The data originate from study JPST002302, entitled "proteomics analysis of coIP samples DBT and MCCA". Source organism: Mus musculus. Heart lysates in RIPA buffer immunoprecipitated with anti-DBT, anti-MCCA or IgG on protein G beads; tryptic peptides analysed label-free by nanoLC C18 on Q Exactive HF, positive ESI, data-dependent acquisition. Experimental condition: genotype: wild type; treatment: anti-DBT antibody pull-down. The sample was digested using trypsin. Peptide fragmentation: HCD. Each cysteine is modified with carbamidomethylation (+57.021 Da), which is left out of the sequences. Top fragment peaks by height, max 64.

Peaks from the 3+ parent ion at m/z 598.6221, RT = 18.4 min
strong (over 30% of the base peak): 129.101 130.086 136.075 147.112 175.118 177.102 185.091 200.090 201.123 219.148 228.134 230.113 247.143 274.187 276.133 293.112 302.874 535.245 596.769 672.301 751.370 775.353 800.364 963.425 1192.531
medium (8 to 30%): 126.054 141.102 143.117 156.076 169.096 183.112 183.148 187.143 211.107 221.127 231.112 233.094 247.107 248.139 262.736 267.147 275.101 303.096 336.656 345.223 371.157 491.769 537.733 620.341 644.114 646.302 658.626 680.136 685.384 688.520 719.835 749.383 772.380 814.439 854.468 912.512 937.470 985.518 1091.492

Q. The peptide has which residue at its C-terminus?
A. Arginine (R)

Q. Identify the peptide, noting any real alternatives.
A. GAVQFVTQYQHSSGQ[Deamidated]R
Reliability: fairly confident, 95%

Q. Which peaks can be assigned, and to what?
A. 136.075: imm. Y; 175.118: y1; 228.134: b3; 336.656: y6++; 535.245: y5; 537.733: y9-NH3++; 596.769: y10++; 646.302: y11++; 672.301: y6; 719.835: y12++; 775.353: y13-NH3++; 800.364: y7; 963.425: y8; 1091.492: y9; 1192.531: y10

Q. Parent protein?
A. Protein transport protein Sec23A (Sec23a, Q01405), residues 477 to 492.

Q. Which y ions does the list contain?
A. y1, y5, y6, y7, y8, y9, y10, y11 and y12.

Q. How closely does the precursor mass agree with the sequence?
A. A theoretical m/z of 598.6237 puts the error at -2.7 ppm.